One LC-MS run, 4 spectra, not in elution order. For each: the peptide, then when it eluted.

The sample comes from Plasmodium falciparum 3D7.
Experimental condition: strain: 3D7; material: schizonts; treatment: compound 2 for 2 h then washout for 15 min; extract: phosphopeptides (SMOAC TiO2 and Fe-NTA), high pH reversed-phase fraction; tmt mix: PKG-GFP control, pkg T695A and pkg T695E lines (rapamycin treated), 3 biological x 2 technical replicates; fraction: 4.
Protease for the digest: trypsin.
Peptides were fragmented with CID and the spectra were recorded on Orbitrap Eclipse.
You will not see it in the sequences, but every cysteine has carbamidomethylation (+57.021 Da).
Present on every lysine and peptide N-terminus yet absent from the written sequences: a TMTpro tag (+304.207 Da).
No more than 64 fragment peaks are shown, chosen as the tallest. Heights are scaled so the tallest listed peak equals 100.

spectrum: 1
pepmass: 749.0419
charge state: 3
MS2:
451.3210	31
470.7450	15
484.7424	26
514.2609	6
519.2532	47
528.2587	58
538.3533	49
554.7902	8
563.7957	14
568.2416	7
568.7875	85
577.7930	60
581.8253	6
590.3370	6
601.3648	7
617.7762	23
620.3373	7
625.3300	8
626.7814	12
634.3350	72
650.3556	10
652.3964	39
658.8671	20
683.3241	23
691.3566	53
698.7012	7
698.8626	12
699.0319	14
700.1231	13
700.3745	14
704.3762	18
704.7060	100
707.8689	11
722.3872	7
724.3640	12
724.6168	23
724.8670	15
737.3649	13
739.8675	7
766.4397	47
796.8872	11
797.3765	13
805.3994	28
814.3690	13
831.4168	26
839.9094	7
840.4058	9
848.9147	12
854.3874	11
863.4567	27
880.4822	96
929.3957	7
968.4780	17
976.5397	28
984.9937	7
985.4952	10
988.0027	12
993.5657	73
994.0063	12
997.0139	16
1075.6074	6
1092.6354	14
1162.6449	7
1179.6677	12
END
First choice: NIS(+79.97)DDHSVLNNNSK (confident, 99%)
Marked peaks: y1+ +K at 451.3210; y2+ +S at 538.3533; y3+ +N at 652.3964; y4+ +N at 766.4397; y5+ +N at 880.4822; y6+ +L at 993.5657; y7+ +V at 1092.6354; y8+ +S at 1179.6677; y8++ at 590.3370; y9++ +H at 658.8671; b4+ at 814.3690; b5+ +D at 929.3957; b8++ +HSV at 626.7814; b9++ +L at 683.3241; b12++ +NNN at 854.3874; y5-NH3+ at 863.4567; y6-NH3+ at 976.5397; y7-NH3+ at 1075.6074; y8-NH3+ at 1162.6449; y8-NH3++ at 581.8253; y9-NH3++ at 650.3556; y10-NH3++ at 707.8689; b3-H3PO4+ at 601.3648; b5-H3PO4+ at 831.4168; b6-H3PO4+ at 968.4780; b6-H3PO4++ at 484.7424; b7-H3PO4++ at 528.2587; b7-H2O++ at 568.2416; b8-H3PO4++ at 577.7930; b8-H2O++ at 617.7762; b9-H3PO4++ at 634.3350; b10-H3PO4++ at 691.3566; b12-H3PO4++ at 805.3994; b13-H3PO4++ at 848.9147
Eluted at 53.5 min

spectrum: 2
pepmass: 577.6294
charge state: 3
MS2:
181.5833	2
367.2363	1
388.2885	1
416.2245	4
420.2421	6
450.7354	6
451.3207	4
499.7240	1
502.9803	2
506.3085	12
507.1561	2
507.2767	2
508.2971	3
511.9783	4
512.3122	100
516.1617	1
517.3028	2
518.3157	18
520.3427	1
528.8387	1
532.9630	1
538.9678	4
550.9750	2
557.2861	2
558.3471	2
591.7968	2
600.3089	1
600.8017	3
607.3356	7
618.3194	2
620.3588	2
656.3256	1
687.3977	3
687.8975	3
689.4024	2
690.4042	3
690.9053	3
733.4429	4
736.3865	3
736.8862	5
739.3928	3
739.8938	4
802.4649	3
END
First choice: DSIIS(+79.97)GRS(+79.97)K (confident, 99%)
Marked peaks: y1+ +K at 451.3207; y2+ +S(+79.97) at 618.3194; y4++ +GR at 416.2245; y5++ +S(+79.97) at 499.7240; y8++ +SII at 656.3256; b1+ +D at 420.2421; b2+ +S at 507.2767; b3+ +I at 620.3588; b4+ +I at 733.4429; b7++ +S(+79.97)GR at 557.2861; y2-H3PO4+ at 520.3427; y2-H2O+ at 600.3089; y4-H3PO4++ at 367.2363; y5-H3PO4++ at 450.7354; y8-H3PO4++ at 607.3356; b5-H3PO4+ at 802.4649; b7-H3PO4++ at 508.2971; b8-H3PO4++ at 591.7968
Eluted at 60.1 min

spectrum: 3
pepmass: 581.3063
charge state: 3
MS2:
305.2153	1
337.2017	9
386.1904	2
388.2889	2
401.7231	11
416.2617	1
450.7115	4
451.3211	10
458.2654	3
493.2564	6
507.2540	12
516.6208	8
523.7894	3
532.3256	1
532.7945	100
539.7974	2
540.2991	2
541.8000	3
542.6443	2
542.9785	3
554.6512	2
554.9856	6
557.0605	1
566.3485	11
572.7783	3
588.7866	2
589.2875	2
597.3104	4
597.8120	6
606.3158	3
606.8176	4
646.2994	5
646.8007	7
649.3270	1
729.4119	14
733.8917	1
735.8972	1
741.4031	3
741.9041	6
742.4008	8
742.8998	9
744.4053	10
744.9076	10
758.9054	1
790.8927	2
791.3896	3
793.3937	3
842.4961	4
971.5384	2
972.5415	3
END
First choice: RET(+79.97)ELYDK (confident, 99%)
Marked peaks: y1+ +K at 451.3211; y2+ +D at 566.3485; y3+ +Y at 729.4119; y4+ +L at 842.4961; y5+ +E at 971.5384; b3++ +RET(+79.97) at 386.1904; b4++ +E at 450.7115; b5++ +L at 507.2540; b6++ +Y at 588.7866; b7++ +D at 646.2994; b3-H3PO4++ at 337.2017; b4-H3PO4++ at 401.7231; b5-H3PO4++ at 458.2654; b6-H3PO4++ at 539.7974; b7-H3PO4++ at 597.3104; tag ion at 305.2153; b6-H3PO4++ iso1 at 540.2991; b6++ iso1 at 589.2875; b7-H3PO4++ iso1 at 597.8120; b7++ iso1 at 646.8007; y5+ iso1 at 972.5415
Eluted at 53.1 min

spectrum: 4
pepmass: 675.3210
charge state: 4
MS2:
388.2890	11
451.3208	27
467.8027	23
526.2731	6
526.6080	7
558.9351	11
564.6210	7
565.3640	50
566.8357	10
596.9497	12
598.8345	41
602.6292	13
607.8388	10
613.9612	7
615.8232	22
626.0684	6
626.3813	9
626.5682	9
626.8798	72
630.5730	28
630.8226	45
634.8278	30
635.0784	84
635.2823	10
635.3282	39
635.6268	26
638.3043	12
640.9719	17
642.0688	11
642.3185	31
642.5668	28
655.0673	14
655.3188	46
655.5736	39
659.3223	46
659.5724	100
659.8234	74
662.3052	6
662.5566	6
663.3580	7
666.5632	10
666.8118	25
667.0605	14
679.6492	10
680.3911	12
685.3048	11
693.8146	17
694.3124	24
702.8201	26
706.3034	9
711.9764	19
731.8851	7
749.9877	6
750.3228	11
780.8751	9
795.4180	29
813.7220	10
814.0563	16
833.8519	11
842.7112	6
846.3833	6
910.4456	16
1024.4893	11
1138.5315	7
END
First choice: KNT(+79.97)M(+15.99)DEHNNDDDNK (confident, 99%)
Marked peaks: y1+ +K at 451.3208; y2+ +N at 565.3640; y3+ +D at 680.3911; y4+ +D at 795.4180; y5+ +D at 910.4456; y6+ +N at 1024.4893; y7+ +N at 1138.5315; y8++ +H at 638.3043; y9++ +E at 702.8201; y11++ +M(+15.99)D at 833.8519; b7++ at 780.8751; b8+++ +N at 558.9351; b9+++ +N at 596.9497; b12+++ +DDD at 711.9764; b13+++ +N at 749.9877; y3-NH3+ at 663.3580; y9-H2O++ at 693.8146; y9-NH3++ at 694.3124; b3-H3PO4++ at 467.8027; b5-H3PO4++ at 598.8345; b7-H3PO4++ at 731.8851; p-CH4SO++++ at 659.3223; p-CH4SO++++ iso1 at 659.5724; p-CH4SO++++ iso2 at 659.8234; b13+++ iso1 at 750.3228
Eluted at 31.9 min